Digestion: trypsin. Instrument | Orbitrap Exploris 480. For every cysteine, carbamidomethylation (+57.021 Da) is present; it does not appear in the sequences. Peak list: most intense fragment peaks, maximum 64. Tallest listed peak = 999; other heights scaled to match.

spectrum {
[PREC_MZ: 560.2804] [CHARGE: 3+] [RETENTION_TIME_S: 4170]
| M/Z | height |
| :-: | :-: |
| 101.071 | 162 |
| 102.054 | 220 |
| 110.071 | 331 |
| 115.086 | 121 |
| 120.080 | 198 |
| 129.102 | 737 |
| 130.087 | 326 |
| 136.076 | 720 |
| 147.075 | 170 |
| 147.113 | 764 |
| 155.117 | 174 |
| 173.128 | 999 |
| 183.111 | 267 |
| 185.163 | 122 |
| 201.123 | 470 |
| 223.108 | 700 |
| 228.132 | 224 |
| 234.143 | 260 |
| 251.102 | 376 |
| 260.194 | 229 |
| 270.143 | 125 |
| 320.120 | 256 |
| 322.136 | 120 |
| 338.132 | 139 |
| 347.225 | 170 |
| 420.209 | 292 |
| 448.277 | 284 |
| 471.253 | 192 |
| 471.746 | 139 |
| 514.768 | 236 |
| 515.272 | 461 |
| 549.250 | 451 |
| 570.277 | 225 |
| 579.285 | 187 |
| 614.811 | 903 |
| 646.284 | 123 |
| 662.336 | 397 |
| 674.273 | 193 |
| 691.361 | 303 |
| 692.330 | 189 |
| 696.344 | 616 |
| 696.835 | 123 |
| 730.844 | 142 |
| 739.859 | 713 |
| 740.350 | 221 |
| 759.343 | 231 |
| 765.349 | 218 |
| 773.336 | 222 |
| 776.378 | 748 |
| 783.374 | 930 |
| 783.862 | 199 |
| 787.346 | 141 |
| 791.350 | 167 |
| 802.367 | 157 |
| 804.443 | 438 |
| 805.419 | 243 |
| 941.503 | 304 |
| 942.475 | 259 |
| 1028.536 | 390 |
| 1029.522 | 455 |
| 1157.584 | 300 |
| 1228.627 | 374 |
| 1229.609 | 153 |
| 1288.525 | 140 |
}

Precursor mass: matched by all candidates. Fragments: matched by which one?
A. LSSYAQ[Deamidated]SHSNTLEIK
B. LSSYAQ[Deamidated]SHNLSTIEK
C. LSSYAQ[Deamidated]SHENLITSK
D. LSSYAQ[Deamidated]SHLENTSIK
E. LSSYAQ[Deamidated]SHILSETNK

The answer is LSSYAQ[Deamidated]SHLENTSIK, option D. Matched b and y ions stand at 15 for A, 14 for B, 16 for C, 18 for D and 15 for E.

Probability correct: 98%
Fragment assignments:
- 102.054: imm E
- 110.071: imm H
- 129.102: y1-H2O
- 130.087: y1-NH3
- 136.076: imm Y
- 147.113: y1
- 173.128: a2
- 183.111: b2-H2O
- 201.123: b2
- 223.108: internal-SY-CO
- 251.102: internal-SY
- 260.194: y2
- 270.143: b3-H2O
- 338.132: internal-SSY
- 347.225: y3
- 448.277: y4
- 471.253: y8^2+
- 514.768: y9^2+
- 579.285: y10^2+
- 614.811: y11^2+
- 691.361: y6
- 696.344: y12^2+
- 730.844: y13-H2O^2+
- 739.859: y13^2+
- 783.374: y14^2+
- 804.443: y7
- 941.503: y8
- 1028.536: y9
- 1157.584: y10
- 1228.627: y11